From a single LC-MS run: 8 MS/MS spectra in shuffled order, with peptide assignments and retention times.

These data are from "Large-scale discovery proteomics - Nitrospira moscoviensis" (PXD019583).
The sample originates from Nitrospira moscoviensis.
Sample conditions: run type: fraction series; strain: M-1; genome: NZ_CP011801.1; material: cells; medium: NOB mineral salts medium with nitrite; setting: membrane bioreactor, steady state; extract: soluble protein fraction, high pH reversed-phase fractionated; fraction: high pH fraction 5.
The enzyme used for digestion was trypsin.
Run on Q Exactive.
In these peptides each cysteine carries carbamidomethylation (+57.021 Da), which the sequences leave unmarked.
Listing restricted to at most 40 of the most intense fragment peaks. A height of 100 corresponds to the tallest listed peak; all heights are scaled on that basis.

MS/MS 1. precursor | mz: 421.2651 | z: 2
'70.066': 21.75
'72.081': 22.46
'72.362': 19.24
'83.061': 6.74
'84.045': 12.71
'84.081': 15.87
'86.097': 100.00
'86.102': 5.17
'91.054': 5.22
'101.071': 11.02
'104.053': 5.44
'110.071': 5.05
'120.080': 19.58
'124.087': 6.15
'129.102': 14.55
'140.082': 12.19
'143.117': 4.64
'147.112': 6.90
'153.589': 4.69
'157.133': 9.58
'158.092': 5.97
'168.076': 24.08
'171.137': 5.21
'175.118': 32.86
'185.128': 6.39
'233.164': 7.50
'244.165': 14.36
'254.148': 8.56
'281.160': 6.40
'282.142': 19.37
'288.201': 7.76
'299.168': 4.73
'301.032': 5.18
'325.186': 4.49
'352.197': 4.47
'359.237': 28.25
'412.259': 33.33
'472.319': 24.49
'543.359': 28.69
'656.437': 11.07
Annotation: 175.118 [y1 +R]; 288.201 [y2 +L]; 359.237 [y3 +A]; 472.319 [y4 +L]; 543.359 [y5 +A]; 656.437 [y6 +L]; 299.168 [b3 +QGL]; 168.076 [b2-H2O]; 281.160 [b3-H2O]; 282.142 [b3-NH3]; 352.197 [b4-H2O]; 101.071 [a1]; 158.092 [a2]; 412.259 [precursor-H2O²⁺]; 157.133 [int LA-CO]; 185.128 [int LA]; 84.045 [immonium Q-NH3]; 86.097 [immonium L/I]
First choice: QGLALALR
Chance of being right: 99%
Elution time: 41.9 minutes

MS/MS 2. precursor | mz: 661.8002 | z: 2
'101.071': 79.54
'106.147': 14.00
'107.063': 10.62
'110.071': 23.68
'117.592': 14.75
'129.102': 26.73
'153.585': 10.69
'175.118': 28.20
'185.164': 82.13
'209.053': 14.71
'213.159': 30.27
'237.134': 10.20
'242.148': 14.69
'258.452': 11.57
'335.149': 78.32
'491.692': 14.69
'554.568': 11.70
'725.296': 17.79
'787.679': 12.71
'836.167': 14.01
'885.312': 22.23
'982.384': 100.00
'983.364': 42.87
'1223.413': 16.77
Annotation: 175.118 [y1 +R]; 335.149 [y2 +C]; 725.296 [y6]; 982.384 [y8 +PC]; 491.692 [y8²⁺]; 213.159 [b2 +VI]; 185.164 [a2]; 242.148 [int IQ]; 101.071 [immonium Q]
First choice: VIQPCGFADCR
Chance of being right: 99%
Elution time: 41.9 minutes

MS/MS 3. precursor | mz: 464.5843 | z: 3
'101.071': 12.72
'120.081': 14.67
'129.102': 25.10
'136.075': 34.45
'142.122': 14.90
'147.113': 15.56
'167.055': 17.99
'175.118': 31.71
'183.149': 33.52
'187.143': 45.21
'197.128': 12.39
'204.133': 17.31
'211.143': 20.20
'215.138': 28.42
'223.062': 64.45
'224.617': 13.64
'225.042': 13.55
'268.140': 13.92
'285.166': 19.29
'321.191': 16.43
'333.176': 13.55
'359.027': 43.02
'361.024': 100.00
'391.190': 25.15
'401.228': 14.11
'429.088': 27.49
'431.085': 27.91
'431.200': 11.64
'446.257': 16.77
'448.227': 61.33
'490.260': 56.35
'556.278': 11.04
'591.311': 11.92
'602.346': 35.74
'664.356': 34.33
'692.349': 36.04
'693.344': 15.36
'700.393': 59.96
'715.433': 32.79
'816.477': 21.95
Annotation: 175.118 [y1 +R]; 391.190 [y3 +SE]; 490.260 [y4 +V]; 700.393 [y6 +PL]; 285.166 [b2 +QR]; 448.227 [b3 +Y]; 224.617 [b3²⁺]; 692.349 [b5 +PF]; 268.140 [b2-NH3]; 431.200 [b3-NH3]; 101.071 [a1]; 664.356 [a5]; 120.081 [immonium F]; 136.075 [immonium Y]
First choice: QRYPFPLVSER
Chance of being right: 98%
Probable second peptide in the scan: ITIGVLEGK (2+, m/z 465.29): 147.113 [y1]; 204.133 [y2]; 215.138 [b2]; 333.176 [y3]; 446.257 [y4]; 602.346 [y6]; 715.433 [y7]; 816.477 [y8]
Elution time: 49.4 minutes

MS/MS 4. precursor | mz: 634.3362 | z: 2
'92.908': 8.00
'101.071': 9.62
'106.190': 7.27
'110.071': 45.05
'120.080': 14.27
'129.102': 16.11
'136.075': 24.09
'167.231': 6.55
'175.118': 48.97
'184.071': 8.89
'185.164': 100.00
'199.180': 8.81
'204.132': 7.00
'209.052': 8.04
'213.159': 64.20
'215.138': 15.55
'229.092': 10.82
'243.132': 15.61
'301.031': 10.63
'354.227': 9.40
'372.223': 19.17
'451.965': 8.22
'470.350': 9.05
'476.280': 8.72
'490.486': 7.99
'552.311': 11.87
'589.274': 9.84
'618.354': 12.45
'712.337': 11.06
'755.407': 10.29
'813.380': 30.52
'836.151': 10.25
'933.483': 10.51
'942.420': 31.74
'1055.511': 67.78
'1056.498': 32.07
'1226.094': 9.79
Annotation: 175.118 [y1 +R]; 552.311 [y4 +YLT]; 712.337 [y5 +C]; 813.380 [y6 +T]; 942.420 [y7 +E]; 1055.511 [y8 +L]; 213.159 [b2 +VI]; 372.223 [y3-NH3]; 185.164 [a2]; 215.138 [int LT]; 243.132 [int LE]; 136.075 [immonium Y]
First choice: VILETCYLTR
Chance of being right: 99%
Elution time: 56.7 minutes

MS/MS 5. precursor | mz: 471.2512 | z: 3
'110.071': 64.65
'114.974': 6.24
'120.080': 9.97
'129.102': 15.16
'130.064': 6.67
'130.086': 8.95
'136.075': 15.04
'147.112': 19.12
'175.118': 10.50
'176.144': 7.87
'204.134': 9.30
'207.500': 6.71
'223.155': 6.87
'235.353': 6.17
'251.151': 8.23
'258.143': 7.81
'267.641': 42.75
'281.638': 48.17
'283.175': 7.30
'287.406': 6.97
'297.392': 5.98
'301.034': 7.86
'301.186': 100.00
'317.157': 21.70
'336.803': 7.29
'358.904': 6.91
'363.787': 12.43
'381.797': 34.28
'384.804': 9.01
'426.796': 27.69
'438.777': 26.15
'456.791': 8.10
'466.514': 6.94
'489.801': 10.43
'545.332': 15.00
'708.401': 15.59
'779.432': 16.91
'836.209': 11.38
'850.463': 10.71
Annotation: 175.118 [y1 +R]; 545.332 [y5]; 708.401 [y6 +Y]; 779.432 [y7 +A]; 850.463 [y8 +A]; 251.151 [b2 +HL]; 281.638 [b5²⁺ +SSH]; 317.157 [b6²⁺ +A]; 223.155 [a2]; 258.143 [int GSL]; 110.071 [immonium H]; 136.075 [immonium Y]
First choice: HLSSHAAYGSLLR
Chance of being right: 99%
Elution time: 31.9 minutes

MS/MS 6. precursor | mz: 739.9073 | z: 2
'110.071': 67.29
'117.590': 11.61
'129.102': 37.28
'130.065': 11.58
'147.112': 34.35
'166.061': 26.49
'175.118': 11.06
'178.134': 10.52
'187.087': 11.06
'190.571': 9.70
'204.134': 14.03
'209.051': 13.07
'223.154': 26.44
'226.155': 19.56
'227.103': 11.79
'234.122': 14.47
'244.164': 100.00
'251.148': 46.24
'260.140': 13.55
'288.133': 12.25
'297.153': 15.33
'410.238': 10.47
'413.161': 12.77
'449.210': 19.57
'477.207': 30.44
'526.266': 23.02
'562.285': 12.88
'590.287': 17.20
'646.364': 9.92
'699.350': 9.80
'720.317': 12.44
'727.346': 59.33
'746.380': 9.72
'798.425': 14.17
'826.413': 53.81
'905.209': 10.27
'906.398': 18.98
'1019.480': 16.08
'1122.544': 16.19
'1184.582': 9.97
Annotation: 147.112 [y1 +K]; 244.164 [y2 +P]; 477.207 [b4]; 590.287 [b5 +I]; 727.346 [b6 +H]; 826.413 [b7 +V]; 526.266 [b10²⁺ +PAG]; 129.102 [y1-H2O]; 226.155 [y2-H2O]; 209.051 [b2-H2O]; 449.210 [a4]; 699.350 [a6]; 798.425 [a7]; 223.154 [int LH-CO]; 251.148 [int LH]; 297.153 [int PAGA]; 410.238 [int PAGAI]; 110.071 [immonium H]
First choice: (pyro)-QDLHIHVPAGAIPK
Chance of being right: 99%
Elution time: 58.3 minutes

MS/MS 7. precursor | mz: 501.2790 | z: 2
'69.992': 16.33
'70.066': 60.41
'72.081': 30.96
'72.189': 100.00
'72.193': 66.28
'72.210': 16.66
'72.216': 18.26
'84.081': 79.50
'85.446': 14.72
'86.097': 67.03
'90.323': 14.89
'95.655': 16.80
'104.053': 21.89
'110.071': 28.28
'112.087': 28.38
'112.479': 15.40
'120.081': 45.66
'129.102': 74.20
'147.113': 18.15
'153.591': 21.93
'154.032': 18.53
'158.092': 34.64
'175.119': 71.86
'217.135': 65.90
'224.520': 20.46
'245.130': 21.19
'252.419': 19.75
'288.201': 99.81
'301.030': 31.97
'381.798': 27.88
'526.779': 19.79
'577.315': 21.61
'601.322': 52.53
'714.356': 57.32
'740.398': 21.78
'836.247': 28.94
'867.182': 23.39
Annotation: 175.119 [y1 +R]; 288.201 [y2 +L]; 601.322 [y5 +PSE]; 245.130 [b2 +ML]; 714.356 [b6]; 158.092 [y1-NH3]; 740.398 [y6-NH3]; 217.135 [a2]; 70.066 [immonium P]; 86.097 [immonium L/I]; 104.053 [immonium M]; 112.087 [immonium R-NH3]
First choice: MLRPSELR
Chance of being right: 95%
Elution time: 23.7 minutes

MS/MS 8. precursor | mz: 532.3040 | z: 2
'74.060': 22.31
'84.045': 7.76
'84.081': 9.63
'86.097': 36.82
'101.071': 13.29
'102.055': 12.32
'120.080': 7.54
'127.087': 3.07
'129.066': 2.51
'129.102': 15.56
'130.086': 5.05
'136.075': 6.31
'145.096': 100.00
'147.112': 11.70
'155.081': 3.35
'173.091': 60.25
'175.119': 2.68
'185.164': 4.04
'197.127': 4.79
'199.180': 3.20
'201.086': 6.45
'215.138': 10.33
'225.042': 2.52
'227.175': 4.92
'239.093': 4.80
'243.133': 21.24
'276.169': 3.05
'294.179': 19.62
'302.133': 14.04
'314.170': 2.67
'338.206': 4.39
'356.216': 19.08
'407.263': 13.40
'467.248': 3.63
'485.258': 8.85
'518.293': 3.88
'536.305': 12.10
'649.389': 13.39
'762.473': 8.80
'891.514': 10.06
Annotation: 147.112 [y1 +K]; 294.179 [y2 +F]; 407.263 [y3 +L]; 536.305 [y4 +E]; 649.389 [y5 +I]; 762.473 [y6 +I]; 891.514 [y7 +E]; 173.091 [b2 +TA]; 302.133 [b3 +E]; 129.102 [y1-H2O]; 130.086 [y1-NH3]; 276.169 [y2-H2O]; 518.293 [y4-H2O]; 155.081 [b2-H2O]; 74.060 [a1]; 145.096 [a2]; 199.180 [int II-CO]; 201.086 [int AE]; 215.138 [int EI-CO]; 227.175 [int II]; 243.133 [int EI]; 314.170 [int AEI]; 338.206 [int EII-H2O]; 356.216 [int EII]; 485.258 [int EIIE]; 84.045 [immonium E-H2O]; 84.081 [immonium K-NH3]; 86.097 [immonium L/I]; 102.055 [immonium E]; 120.080 [immonium F]
First choice: TAEIIELFK
Chance of being right: 99%
Elution time: 72.4 minutes